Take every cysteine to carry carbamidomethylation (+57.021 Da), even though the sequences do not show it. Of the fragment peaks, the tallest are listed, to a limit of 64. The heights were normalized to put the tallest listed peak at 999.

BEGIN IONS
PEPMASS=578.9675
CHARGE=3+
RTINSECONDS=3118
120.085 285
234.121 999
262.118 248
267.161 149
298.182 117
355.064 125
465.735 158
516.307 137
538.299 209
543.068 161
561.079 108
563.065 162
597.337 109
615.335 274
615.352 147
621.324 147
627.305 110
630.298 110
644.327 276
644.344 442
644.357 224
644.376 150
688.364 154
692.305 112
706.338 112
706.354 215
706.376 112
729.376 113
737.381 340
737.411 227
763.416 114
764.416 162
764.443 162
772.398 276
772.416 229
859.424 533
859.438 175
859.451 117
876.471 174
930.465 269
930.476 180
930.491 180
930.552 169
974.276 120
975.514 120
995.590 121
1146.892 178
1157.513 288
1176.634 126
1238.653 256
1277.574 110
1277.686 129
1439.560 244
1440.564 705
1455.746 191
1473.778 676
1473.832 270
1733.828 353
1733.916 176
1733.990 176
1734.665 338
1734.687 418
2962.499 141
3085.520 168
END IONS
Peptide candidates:
* NFPVTFVASQNQNLR - 99%
Modified residues: none; Formula: C77H119N23O23; Calculated mass: 1733.8849 Da; Mass error: -2.4 ppm; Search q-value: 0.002; Specificity: one end was not made by the enzyme
Explained peaks:
| m/z | ion |
|---|---|
| 234.121 | a2 |
| 1473.778 | y13 |
| 644.344 | y5 |
| 737.381 | y13++ |
| 772.398 | y6 |
| 262.118 | b2 |
| 706.354 | b6 |
| 1455.746 | y13-H2O |
| 930.476 | y8 |
| 859.438 | y7 |
| 876.471 | b8 |
| 465.735 | y8++ |
| 615.352 | internal PVTFVA |

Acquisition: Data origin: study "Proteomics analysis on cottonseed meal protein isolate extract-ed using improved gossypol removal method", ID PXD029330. The sample is from Gossypium hirsutum. The study developed an alkaline extraction with an acidified ethanol gossypol-removal step to make a cottonseed meal protein isolate fit for human food. Label-free shotgun proteomics compared the isolate before and after gossypol removal, with three biological replicates each. Digestibility fractions from an in vitro pepsin and trypsin/chymotrypsin assay were also profiled. Sample conditions: material: cottonseed meal protein isolate; treatment: gossypol removal (phosphoric acid in ethanol). Digestion protease: trypsin. Instrument used: TripleTOF 6600.